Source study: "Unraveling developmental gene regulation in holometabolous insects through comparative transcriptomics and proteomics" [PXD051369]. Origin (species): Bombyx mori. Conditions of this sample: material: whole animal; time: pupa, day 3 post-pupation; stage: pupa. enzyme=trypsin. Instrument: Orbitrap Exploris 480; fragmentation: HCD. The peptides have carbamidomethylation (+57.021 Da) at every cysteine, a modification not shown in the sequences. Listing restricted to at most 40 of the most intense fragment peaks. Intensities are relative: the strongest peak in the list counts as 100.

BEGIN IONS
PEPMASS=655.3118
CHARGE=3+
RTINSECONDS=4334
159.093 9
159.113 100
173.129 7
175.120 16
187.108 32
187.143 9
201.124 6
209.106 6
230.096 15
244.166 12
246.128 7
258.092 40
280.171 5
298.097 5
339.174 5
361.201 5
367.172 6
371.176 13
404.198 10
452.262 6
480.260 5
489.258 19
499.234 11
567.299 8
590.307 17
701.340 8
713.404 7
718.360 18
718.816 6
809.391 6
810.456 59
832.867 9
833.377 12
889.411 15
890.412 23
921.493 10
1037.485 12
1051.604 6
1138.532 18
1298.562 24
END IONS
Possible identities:
1) SVLSAAHCTFGDQTGAWR 0.99
Theoretical neutral mass: 1962.9006 Da | Intensity explained: 58% | Backbone bonds with an ion: 11 of 17 | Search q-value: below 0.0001 | Stretches of unproven order: S1-V2, S4-H7, G11-D12, G15-A16
Identified fragments:
- 159.093: W immonium
- 159.113: a2
- 173.129: LS-CO internal
- 175.120: y1
- 187.108: b2
- 201.124: LS internal
- 209.106: AH internal
- 298.097: HC internal
- 361.201: y2
- 367.172: SAAH internal
- 489.258: y4
- 590.307: y5
- 701.340: y6-NH3
- 718.360: y6
- 832.867: y15²⁺
- 889.411: y16²⁺
- 890.412: y8
- 1037.485: y9
- 1138.532: y10
- 1298.562: y11